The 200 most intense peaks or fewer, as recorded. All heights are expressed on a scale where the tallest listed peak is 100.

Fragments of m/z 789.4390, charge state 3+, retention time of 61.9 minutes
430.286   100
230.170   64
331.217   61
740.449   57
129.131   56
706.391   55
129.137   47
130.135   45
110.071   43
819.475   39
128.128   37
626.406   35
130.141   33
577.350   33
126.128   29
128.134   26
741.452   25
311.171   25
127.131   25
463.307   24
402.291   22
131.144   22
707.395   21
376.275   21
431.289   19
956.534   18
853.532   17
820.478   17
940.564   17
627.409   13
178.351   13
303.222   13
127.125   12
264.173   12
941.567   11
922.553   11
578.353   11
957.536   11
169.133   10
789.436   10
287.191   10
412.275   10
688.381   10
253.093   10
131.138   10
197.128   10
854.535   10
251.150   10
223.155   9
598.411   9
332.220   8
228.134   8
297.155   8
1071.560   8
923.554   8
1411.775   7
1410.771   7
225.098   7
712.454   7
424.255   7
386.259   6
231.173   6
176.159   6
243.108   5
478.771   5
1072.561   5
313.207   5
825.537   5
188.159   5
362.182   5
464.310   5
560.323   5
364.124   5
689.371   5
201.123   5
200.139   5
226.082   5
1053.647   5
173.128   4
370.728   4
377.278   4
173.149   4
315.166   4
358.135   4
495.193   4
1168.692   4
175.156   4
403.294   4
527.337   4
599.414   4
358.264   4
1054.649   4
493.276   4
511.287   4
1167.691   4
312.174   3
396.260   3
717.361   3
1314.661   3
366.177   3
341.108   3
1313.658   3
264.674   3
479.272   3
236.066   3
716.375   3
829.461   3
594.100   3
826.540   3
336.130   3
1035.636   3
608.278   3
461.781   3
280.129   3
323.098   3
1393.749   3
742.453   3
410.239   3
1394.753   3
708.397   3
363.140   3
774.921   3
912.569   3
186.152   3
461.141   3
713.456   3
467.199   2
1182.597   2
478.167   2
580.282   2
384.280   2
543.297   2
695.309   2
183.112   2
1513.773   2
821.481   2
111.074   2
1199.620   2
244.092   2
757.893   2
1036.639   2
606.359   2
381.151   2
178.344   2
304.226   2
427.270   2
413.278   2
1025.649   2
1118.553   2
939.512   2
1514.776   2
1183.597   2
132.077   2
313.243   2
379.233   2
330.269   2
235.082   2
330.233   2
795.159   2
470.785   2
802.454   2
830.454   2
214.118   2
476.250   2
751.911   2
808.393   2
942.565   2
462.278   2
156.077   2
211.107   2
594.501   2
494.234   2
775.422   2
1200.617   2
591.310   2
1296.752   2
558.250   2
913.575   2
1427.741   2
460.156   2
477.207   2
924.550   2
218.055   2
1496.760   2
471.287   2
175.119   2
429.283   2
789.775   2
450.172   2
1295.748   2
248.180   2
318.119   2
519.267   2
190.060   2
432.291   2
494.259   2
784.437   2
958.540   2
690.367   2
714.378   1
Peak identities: y1 +K[+229.1629] (376.275), y2 +S (463.307), y3 +N (577.350), y4 +E (706.391), y5 +L (819.475), y5^2 (410.239), y6 +H (956.534), y6^2 (478.771), y7 +D (1071.560), y8 +Q (1199.620), y9 +N (1313.658), y11 +SL (1513.773), b1 +[+229.1629]-T (331.217), b2 +V (430.286), b3 +P (527.337), b4 +V (626.406), b5 +N (740.449), b6 +L (853.532), b7 +S (940.564), b8 +L (1053.647), b9 +N (1167.691), b10 +Q (1295.748), b11 +D (1410.771), y1-18 (358.264), y2-18^2 (223.155), y3-17 (560.323), y4-18 (688.381), y4-17 (689.371), y5-17 (802.454), y6-17 (939.512), y8-17 (1182.597), y8-18^2 (591.310), y11-17 (1496.760), b2-18 (412.275), b7-18 (922.553), b8-18 (1035.636), b11-17 (1393.749), a1 (303.222), a2 (402.291), a4 (598.411), a5 (712.454), a6 (825.537), a7 (912.569), a8 (1025.649), precursor^3 (789.436), int(VP-28) (169.133), int(LS-28) (173.128), int(LS-18) (183.112), int(VP) (197.128), int(NL-28) (200.139), int(LS) (201.123), int(VN) (214.118), int(DH-28) (225.098), int(NL) (228.134), int(NQ) (243.108), int(QD) (244.092), int(HL) (251.150), int(DH) (253.093), int(NLS-18) (297.155), int(PVN) (311.171), int(NLS) (315.166), int(NQD) (358.135), int(DHL) (366.177), int(QDH) (381.151), int(PVNL) (424.255), int(QDHL) (494.234), int(NQDH) (495.193), int(PVNLS) (511.287), immonium H (110.071), cleaved tag (230.170), tag reporter (126.128), tag reporter (127.125), tag reporter (127.131), tag reporter (128.128), tag reporter (128.134), tag reporter (129.131), tag reporter (129.137), tag reporter (130.135), tag reporter (130.141), tag reporter (131.138), tag reporter (131.144), immonium H iso1 (111.074), cleaved tag iso1 (231.173), a1 iso1 (304.226), int(PVN) iso1 (312.174), b1 iso1 (332.220), y1 iso1 (377.278), a2 iso1 (403.294), b2-18 iso1 (413.278), b2 iso1 (431.289), b2 iso2 (432.291), y2 iso1 (464.310), y6^2 iso1 (479.272), y3 iso1 (578.353), a4 iso1 (599.414), b4 iso1 (627.409), y4 iso1 (707.395), y4 iso2 (708.397), a5 iso1 (713.456), b5 iso1 (741.452), b5 iso2 (742.453), precursor^3 iso1 (789.775), y5 iso1 (820.478), y5 iso2 (821.481), a6 iso1 (826.540), b6 iso1 (854.535), a7 iso1 (913.575), b7-18 iso1 (923.554), b7-18 iso2 (924.550), b7 iso1 (941.567), b7 iso2 (942.565), y6 iso1 (957.536), y6 iso2 (958.540), b8-18 iso1 (1036.639), b8 iso1 (1054.649), y7 iso1 (1072.561), b9 iso1 (1168.692), y8-17 iso1 (1183.597), y8 iso1 (1200.617), b10 iso1 (1296.752), y9 iso1 (1314.661), b11-17 iso1 (1394.753), b11 iso1 (1411.775), y11 iso1 (1514.776)
Possible identities:
1) [+229.1629]-TVPVNLSLNQDHLENSK[+229.1629] (very strong, 99%)
PTMs: a TMT 6/10/11-plex tag on the N-terminus and a TMT 6/10/11-plex tag on K17; Molecular formula: C97[13C]8H174N26[15N]2O33; Calculated mass: 2365.3007 Da; Error: -2.3 ppm; Backbone bonds with an ion: 16 of 16; Protein match: Grainyhead-like protein 2 homolog (GRHL2, Q6ISB3); Measured neutral mass: 2365.295 Da

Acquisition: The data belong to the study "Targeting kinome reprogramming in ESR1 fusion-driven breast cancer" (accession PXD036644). The study covers Homo sapiens and Mus musculus. Sample conditions: material: patient-derived xenograft tumor; clinical group: ER-positive breast cancer; fraction: 05. Peptides were produced with trypsin as the protease. Run on LTQ Orbitrap, fragmented with HCD.